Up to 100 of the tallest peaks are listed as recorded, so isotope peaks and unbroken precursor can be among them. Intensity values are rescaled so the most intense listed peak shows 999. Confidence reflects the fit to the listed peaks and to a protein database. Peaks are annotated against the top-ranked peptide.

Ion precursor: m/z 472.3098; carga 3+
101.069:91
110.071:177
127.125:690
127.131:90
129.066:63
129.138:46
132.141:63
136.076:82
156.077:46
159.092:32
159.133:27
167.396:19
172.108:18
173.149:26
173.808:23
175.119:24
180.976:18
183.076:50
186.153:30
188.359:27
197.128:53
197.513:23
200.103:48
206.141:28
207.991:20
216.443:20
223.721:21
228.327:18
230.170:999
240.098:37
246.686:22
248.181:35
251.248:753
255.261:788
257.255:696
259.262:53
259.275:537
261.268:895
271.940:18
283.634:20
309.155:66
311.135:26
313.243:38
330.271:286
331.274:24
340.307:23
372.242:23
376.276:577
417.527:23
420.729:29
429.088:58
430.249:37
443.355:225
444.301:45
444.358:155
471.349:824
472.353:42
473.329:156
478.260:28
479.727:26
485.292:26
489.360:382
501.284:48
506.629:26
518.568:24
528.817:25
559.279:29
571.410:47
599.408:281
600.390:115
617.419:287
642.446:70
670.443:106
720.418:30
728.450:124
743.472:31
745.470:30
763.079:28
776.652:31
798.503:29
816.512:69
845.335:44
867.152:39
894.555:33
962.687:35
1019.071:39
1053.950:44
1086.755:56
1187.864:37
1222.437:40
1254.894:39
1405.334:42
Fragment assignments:
y1 +K(tmt) 376.28
y2 +L 489.36
y3 +Q 617.42
y4 +Q 745.47
y5 +A 816.51
b3 +K(tmt)LQ 599.41
b4 +A 670.44
b5 +Q 798.50
y2-H2O 471.35
y3-NH3 600.39
y4-NH3 728.45
a1 330.27
a2 443.36
a3 571.41
a4 642.45
immonium Q 101.07
tag ion 230.17
reporter 127.13
reporter 127.13
reporter 129.14
a1 isotope 331.27
y2-H2O isotope 472.35
Sequence: K(tmt)LQAQQLK(tmt) 0.65; or (tmt)-KLQAQQLK(tmt) 0.15; or something else 0.20
The site of the modification is ambiguous.
Measured neutral mass: 1413.908 Da

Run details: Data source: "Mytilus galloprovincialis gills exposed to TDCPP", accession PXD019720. Species sampled: Mytilus galloprovincialis. Conditions of this sample: run type: fraction series; material: gills; mixed conditions: control, solvent control (acetone) and TDCPP 10 µg/L at 7 and 28 days; extract: high pH reversed-phase peptide fraction; fraction: fraction 7. The protease here was trypsin. Run on LTQ Orbitrap Elite.